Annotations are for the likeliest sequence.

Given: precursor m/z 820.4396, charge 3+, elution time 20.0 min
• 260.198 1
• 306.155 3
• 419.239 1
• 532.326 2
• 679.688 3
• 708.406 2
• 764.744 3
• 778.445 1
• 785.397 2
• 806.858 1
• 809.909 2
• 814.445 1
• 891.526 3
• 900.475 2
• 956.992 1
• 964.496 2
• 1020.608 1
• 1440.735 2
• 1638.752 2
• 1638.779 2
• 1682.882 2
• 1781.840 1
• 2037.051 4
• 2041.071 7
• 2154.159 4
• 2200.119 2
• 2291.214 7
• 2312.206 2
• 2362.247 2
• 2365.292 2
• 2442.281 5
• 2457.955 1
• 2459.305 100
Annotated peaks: 260.198 [y2], 306.155 [b3], 419.239 [b4], 532.326 [b5], 778.445 [y7], 814.445 [precursor-18^3], 891.526 [y8], 900.475 [y15^2], 964.496 [y16^2], 1440.735 [b12], 2037.051 [b18], 2041.071 [y17], 2154.159 [y18], 2200.119 [b19], 2291.214 [y19], 2362.247 [y20], 2459.305 [precursor]
ID: PAHILQEKEEQHQLAVNAYLK (near certain)
Mods: none; Theoretical neutral mass: 2458.2969 Da; Intensity explained: 81%; Cleavages seen: 11 of 20; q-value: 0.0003; Taxon: Mus musculus

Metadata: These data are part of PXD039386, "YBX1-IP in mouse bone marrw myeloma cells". The sample under study is from Mus musculus. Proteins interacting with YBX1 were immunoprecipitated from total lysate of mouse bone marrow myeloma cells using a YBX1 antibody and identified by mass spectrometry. Conditions of this sample: material: bone marrow myeloma cells; treatment: immunoprecipitation with anti-YBX1 antibody; extract: YBX1 immunoprecipitate, in-gel trypsin digest. The protease here was trypsin. Note that the data were acquired on Q Exactive HF with CID fragmentation.